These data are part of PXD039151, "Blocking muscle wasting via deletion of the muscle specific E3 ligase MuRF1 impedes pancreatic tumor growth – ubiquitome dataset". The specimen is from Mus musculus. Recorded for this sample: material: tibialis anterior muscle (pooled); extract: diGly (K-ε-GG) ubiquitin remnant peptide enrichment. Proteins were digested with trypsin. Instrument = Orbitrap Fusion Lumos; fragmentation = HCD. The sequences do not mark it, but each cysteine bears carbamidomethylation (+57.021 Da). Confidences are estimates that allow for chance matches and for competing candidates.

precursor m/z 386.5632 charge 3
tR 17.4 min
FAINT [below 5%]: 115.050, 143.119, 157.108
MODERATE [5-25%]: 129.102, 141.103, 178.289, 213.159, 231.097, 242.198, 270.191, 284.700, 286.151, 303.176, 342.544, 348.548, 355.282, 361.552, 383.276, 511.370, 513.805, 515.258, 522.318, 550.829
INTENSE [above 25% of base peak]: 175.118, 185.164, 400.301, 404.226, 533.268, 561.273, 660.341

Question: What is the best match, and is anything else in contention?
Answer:
1. RIIK(+114.04)ETQR (0.99)

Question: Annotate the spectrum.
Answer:
157.11	y1-H2O
175.12	y1
242.20	a2
270.19	b2
286.15	y2-NH3
303.18	y2
355.28	a3
383.28	b3
404.23	y3
515.26	y4-H2O
533.27	y4

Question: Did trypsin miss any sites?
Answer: Uncut after R1; total 1.

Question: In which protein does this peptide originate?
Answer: Ubiquitin-conjugating enzyme E2 N (Ube2n, P61089), residues 7 to 14.

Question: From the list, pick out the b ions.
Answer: b2 and b3.

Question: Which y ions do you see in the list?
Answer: y1, y2, y3 and y4.